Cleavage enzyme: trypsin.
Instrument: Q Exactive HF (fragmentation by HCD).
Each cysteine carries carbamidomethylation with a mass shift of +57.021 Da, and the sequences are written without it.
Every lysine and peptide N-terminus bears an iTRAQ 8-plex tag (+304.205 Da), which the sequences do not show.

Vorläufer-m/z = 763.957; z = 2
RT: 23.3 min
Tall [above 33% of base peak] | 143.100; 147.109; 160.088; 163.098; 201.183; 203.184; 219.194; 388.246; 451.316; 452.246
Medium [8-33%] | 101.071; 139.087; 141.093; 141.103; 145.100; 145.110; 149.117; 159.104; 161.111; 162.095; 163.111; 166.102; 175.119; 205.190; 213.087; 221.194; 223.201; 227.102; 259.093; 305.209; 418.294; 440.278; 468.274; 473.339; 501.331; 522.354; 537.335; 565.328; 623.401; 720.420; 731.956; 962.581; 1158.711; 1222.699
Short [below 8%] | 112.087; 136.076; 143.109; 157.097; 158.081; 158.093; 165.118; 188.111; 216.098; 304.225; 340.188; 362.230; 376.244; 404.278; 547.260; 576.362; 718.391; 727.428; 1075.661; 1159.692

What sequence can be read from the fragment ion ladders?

Precursor (2+) at m/z 763.957: neutral mass 1525.899 Da.

y series, C-terminal end first, starting from the mass of water plus a proton (19.018):
y1 451.316: +432.298 = K(+304.21)
y2 522.354: +71.038 = A
y3 623.401: +101.047 = T
y(n) 962.581: +339.180 = unidentified residues
y(n) 1075.661: +113.080 = L/I
Step from the last y ion to MH+: 451.25 = M(+15.99) with the terminal +304.21

The b ladder begins at 1.007 (a proton) and is read from the N-terminus:
b1 452.246: +451.239 = M(+15.99) with the terminal +304.21
b2 565.328: +113.082 = L/I

Putting the steps together: M(+15.99)L[339.180]TAK. This is not a full sequence. L is written for L/I.

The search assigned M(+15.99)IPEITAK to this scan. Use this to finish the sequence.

PEI accounts for the 339.180 gap (calc. 339.179).
Calculated mass 1525.900 Da; observed 1525.899 Da.

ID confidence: 99%
What each peak is: 305.209 whole tag | 451.316 y1 | 452.246 b1 | 501.331 b2-CH4SO | 522.354 y2 | 537.335 a2 | 565.328 b2 | 623.401 y3 | 727.428 b4-CH4SO | 731.956 precursor-CH4SO++ | 962.581 y6 | 1075.661 y7